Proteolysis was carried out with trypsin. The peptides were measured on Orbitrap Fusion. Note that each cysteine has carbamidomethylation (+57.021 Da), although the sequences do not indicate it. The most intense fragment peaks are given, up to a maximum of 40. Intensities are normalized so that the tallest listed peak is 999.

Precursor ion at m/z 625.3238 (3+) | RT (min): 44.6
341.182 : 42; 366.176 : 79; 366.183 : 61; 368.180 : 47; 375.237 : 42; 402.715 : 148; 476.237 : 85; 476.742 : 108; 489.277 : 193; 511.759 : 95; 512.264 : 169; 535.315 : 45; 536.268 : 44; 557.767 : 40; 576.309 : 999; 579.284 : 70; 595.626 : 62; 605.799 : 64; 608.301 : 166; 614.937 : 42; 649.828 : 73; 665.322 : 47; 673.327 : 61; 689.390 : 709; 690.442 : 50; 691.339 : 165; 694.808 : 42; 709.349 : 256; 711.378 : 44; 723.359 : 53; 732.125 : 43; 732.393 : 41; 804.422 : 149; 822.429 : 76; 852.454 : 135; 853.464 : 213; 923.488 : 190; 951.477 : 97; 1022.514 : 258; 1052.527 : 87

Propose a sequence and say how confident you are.
EHVLETLEAYISNLSR
Confidence: 99%
Lower-ranked matches: -

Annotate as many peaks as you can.
b3 366.176
y3 375.237
b7-H2O^2 402.715
b8^2 476.237
y4 489.277
b9^2 511.759
y5 576.309
b5 608.301
b11^2 649.828
y6 689.390
b6-H2O 691.339
b6 709.349
y14^2 804.422
b7 822.429
y7 852.454
y8 923.488
b8 951.477
b9 1022.514
y9 1052.527